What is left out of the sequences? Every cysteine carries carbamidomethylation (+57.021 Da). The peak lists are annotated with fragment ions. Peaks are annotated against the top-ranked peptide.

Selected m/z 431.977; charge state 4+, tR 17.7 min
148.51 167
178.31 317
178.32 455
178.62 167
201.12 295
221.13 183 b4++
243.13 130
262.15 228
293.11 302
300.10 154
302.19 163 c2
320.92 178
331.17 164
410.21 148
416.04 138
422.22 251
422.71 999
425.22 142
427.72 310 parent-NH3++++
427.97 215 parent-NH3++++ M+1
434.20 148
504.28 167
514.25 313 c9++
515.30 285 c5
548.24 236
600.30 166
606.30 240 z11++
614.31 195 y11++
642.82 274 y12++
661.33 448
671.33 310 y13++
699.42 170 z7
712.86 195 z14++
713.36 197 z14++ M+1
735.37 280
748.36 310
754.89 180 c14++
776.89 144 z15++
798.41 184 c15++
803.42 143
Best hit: RQVGGNCTHLGTIPSK [99%]
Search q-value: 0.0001 | Observed mass: 1723.879 Da

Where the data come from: Sample details: organism: Homo sapiens; method: Orbitrap Fusion Lumos, trypsin digest, EThcD. The enzyme used for digestion was trypsin. Fragmentation mode: EThcD.